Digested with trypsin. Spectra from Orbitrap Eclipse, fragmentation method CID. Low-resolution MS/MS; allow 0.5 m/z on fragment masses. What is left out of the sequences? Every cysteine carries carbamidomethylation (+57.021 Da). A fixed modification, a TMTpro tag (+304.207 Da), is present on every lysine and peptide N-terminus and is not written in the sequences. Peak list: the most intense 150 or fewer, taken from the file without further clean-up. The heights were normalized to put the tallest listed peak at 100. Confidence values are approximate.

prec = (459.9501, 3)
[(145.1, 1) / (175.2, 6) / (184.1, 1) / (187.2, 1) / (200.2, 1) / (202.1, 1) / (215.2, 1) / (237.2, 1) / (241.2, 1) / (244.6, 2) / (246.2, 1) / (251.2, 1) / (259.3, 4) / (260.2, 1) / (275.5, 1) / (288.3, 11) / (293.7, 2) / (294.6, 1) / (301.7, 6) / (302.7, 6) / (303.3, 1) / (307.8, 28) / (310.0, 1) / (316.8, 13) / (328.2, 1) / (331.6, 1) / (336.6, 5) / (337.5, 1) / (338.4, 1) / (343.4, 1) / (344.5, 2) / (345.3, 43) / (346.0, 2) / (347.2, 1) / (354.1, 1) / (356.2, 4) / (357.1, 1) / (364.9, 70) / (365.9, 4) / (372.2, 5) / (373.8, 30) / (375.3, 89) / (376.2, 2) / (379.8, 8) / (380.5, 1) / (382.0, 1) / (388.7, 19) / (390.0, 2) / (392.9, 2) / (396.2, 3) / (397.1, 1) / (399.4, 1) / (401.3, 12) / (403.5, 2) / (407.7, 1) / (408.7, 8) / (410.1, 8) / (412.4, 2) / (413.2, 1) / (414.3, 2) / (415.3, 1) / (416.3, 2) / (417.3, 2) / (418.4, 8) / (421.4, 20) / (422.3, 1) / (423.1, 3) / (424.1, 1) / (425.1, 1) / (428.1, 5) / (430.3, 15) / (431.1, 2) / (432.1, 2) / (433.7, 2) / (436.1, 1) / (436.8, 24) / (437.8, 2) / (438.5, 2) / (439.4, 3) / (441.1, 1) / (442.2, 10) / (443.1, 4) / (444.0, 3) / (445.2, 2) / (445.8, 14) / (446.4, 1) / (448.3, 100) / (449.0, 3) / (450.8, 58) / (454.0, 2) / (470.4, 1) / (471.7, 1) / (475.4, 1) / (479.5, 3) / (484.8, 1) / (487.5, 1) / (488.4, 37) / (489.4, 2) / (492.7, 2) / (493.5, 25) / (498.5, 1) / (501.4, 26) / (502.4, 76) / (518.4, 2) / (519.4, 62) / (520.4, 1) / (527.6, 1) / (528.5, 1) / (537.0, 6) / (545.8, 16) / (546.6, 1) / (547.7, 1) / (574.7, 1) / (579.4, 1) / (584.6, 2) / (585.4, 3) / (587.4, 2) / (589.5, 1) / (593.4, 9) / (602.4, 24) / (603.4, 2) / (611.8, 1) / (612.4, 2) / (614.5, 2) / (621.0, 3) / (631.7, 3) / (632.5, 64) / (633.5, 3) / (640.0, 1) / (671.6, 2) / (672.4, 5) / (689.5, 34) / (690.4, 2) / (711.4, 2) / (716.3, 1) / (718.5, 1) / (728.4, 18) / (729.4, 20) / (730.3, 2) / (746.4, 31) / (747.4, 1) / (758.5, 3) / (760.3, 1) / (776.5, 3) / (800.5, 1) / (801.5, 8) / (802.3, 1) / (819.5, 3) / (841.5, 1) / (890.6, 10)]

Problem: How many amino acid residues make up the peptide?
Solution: Number of residues: 10.

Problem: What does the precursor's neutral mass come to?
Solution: From (m/z − 1.00728) × 3 we get 1376.828 Da.

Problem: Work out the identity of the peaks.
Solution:
175.2  y(1)
288.3  y(2)
375.3  y(3)
488.4  y(4)
602.4  y(5)
301.7  y(5)++
345.3  y(6)++
746.4  y(7)
373.8  y(7)++
430.3  y(8)++
418.4  b(1)
519.4  b(2)
632.5  b(3)
316.8  b(3)++
776.5  b(5)
388.7  b(5)++
890.6  b(6)
445.8  b(6)++
502.4  b(7)++
545.8  b(8)++
585.4  y(5)-NH3
728.4  y(7)-H2O
729.4  y(7)-NH3
421.4  y(8)-H2O++
501.4  b(2)-H2O
614.5  b(3)-H2O
758.5  b(5)-H2O
436.8  b(6)-H2O++
493.5  b(7)-H2O++
593.4  b(9)-H2O++
689.5  y(6) or b(4)
376.2  y(3) M+1
489.4  y(4) M+1
520.4  b(2) M+1
603.4  y(5) M+1
633.5  b(3) M+1
730.3  y(7)-NH3 M+1
747.4  y(7) M+1

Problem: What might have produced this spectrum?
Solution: LTIGSNLSIR - almost certain, 99%

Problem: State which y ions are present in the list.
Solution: y1, y2, y3, y4, y5, y6, y7 and y8.

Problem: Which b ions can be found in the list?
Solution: b1, b2, b3, b5, b6, b7 and b8.